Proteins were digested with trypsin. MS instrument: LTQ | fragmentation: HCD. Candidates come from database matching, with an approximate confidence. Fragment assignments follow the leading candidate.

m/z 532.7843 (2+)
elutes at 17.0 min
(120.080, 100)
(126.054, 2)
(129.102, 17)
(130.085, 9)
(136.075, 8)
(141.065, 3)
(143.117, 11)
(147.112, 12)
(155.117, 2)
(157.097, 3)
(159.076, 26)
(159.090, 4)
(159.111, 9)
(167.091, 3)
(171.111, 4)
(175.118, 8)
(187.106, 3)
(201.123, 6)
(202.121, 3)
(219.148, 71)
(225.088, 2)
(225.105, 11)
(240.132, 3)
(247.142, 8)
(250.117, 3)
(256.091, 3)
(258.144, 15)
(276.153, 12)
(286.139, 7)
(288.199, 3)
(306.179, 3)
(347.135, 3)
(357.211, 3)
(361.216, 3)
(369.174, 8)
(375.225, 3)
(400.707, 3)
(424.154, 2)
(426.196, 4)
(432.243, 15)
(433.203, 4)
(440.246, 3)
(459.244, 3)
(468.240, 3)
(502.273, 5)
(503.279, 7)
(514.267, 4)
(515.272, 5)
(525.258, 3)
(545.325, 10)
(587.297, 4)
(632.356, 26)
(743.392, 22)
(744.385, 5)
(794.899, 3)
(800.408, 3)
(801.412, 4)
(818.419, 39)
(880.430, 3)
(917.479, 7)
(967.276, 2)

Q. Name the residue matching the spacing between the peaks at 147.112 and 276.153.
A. The residue mass of glutamate (E) is 129.043, which matches the gap of 129.041.

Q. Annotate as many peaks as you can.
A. imm(F) at 120.080, y1-H2O at 129.102, y1-NH3 at 130.085, internal LG-CO at 143.117, y1 at 147.112, internal GV at 157.097, internal LG at 171.111, internal SL at 201.123, a2 at 219.148, b2 at 247.142, y2-H2O at 258.144, y2 at 276.153, internal VE[+57.0215] at 286.139, y3-H2O at 357.211, y3 at 375.225, y7-H2O++ at 400.707, y4 at 432.243, b3 at 433.203, y8++ at 459.244, y5 at 545.325, y6 at 632.356, y7-H2O at 800.408, y7 at 818.419, y8 at 917.479

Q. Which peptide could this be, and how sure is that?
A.
1) FVE[+57.0215]SLGVEK, 0.90

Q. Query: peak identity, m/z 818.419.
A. Ion: y7. m/z: 818.419. Corresponds to the last 7 residues (ESLGVEK), charge 1+.

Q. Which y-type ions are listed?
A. y1, y2, y3, y4, y5, y6, y7 and y8.